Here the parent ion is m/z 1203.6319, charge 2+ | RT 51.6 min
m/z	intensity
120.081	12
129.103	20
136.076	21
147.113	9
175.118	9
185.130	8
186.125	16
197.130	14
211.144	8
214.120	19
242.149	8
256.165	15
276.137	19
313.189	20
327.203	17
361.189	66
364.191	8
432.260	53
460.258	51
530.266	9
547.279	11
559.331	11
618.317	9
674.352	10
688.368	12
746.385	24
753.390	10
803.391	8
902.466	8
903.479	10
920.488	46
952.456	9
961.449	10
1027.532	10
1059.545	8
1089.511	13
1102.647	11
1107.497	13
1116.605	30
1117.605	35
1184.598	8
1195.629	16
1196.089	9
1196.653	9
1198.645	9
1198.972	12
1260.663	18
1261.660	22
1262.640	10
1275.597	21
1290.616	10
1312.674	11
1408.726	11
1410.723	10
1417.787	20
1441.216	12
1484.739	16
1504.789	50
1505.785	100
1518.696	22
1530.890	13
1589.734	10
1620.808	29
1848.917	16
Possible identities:
* VFNVVDLDPFGSPVPYLDSGIR: 99%
Formula: C112H168N26O33 | Theoretical neutral mass: 2405.2267 Da | Mass error: +9.4 ppm | Share of listed intensity explained: 41% | Backbone bonds with an ion: 11 of 21 | Species: Methanococcus maripaludis | Observed mass: 2405.249 Da | Order not shown by the fragments: V1-N3, L7-D8, P9-F10, G11-S12, P13-V14, P15-L17, S19-I21
Peak labels:
120.081	12	immonium F
129.103	20	unassigned
136.076	21	immonium Y
147.113	9	unassigned
175.118	9	y1
185.130	8	unassigned
186.125	16	unassigned
197.130	14	unassigned
211.144	8	unassigned
214.120	19	unassigned
242.149	8	unassigned
256.165	15	unassigned
276.137	19	unassigned
313.189	20	internal NVV
327.203	17	unassigned
361.189	66	b3
364.191	8	unassigned
432.260	53	y4
460.258	51	b4
530.266	9	y5-NH3
547.279	11	y5
559.331	11	b5
618.317	9	unassigned
674.352	10	b6
688.368	12	unassigned
746.385	24	unassigned
753.390	10	unassigned
803.391	8	unassigned
902.466	8	b8
903.479	10	unassigned
920.488	46	y8
952.456	9	unassigned
961.449	10	unassigned
1027.532	10	unassigned
1059.545	8	unassigned
1089.511	13	unassigned
1102.647	11	unassigned
1107.497	13	unassigned
1116.605	30	y10
1117.605	35	y10 isotope
1184.598	8	unassigned
1195.629	16	unassigned
1196.089	9	unassigned
1196.653	9	unassigned
1198.645	9	unassigned
1198.972	12	unassigned
1260.663	18	y12
1261.660	22	y12 isotope
1262.640	10	unassigned
1275.597	21	unassigned
1290.616	10	unassigned
1312.674	11	unassigned
1408.726	11	unassigned
1410.723	10	unassigned
1417.787	20	unassigned
1441.216	12	unassigned
1484.739	16	unassigned
1504.789	50	y14
1505.785	100	unassigned
1518.696	22	unassigned
1530.890	13	unassigned
1589.734	10	unassigned
1620.808	29	unassigned
1848.917	16	unassigned

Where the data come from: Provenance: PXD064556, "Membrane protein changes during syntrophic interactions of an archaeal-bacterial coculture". Species in the dataset: Nitratidesulfovibrio vulgaris str. Hildenborough and Methanococcus maripaludis S2. Recorded for this sample: treatment: monoculture; material: whole cells; medium: CCMA medium, anaerobic, 37 °C; time: stationary phase. The proteins had been digested by trypsin. Instrument and fragmentation method: Orbitrap Exploris 480, HCD.